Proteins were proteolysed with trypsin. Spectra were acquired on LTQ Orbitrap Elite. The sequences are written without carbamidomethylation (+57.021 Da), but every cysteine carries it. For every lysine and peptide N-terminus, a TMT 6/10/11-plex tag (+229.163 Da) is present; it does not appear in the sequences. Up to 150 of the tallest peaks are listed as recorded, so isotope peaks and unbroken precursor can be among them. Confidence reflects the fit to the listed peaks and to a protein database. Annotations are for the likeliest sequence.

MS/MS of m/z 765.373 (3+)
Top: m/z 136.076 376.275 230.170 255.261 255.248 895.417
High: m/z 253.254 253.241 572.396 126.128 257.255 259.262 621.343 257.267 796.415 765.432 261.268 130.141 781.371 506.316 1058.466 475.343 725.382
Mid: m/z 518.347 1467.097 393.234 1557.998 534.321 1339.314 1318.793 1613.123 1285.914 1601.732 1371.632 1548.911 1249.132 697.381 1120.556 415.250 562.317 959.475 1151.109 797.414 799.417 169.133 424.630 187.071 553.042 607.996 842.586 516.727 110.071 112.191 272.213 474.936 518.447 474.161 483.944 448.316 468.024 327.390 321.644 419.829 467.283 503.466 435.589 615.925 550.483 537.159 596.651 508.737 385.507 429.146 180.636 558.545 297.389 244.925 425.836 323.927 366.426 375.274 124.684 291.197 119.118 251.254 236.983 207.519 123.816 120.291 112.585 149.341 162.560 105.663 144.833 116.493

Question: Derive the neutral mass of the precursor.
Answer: First m/z − 1.00728, then × 3: 2293.097 Da.

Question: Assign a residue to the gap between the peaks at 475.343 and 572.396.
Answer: The peaks are 97.053 apart, matching proline (P) with residue mass 97.053.

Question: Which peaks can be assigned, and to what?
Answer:
reporter ion	126.128
reporter ion	130.141
Imm-Y	136.076
whole tag	230.170
y1	376.275
b1	393.234
y2	475.343
b2	506.316
y3	572.396
b3	621.343
b4	781.371
b5	895.417
b6	1058.466

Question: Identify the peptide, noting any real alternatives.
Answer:
- YIDCNYYEGEDAPVK (very high, 99%)

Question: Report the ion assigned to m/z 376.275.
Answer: The annotation at m/z 376.275 is y1, which stands for the last residue (K), charge 1+.

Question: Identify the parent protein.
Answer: NADH dehydrogenase [ubiquinone] 1 beta subcomplex subunit 10 (MGAL_10B075031, A0A8B6D4L4), residues 91 to 105.

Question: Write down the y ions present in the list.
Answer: y1, y2 and y3.